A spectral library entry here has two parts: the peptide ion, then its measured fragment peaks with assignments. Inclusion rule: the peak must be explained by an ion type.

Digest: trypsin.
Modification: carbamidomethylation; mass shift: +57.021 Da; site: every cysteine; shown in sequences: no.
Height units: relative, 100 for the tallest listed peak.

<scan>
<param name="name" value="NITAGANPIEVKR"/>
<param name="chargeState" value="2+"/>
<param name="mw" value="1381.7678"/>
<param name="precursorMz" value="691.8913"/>
<msms>
  <peak mz="145.097" intensity="7" assignment="internal-TA-CO"/>
  <peak mz="173.092" intensity="5" assignment="internal-TA"/>
  <peak mz="175.119" intensity="17" assignment="y1"/>
  <peak mz="200.139" intensity="100" assignment="a2"/>
  <peak mz="212.103" intensity="4" assignment="internal-NP"/>
  <peak mz="228.134" intensity="40" assignment="b2"/>
  <peak mz="230.113" intensity="4" assignment="internal-TAG"/>
  <peak mz="311.171" intensity="16" assignment="b3-H2O"/>
  <peak mz="329.182" intensity="4" assignment="b3"/>
  <peak mz="382.206" intensity="5" assignment="b4-H2O"/>
  <peak mz="402.280" intensity="6" assignment="y3"/>
  <peak mz="741.461" intensity="30" assignment="y6"/>
  <peak mz="855.498" intensity="13" assignment="y7"/>
  <peak mz="926.547" intensity="4" assignment="y8"/>
  <peak mz="983.566" intensity="33" assignment="y9"/>
  <peak mz="1054.592" intensity="20" assignment="y10"/>
  <peak mz="1155.641" intensity="38" assignment="y11"/>
</msms>
</scan>
Certainty: 99%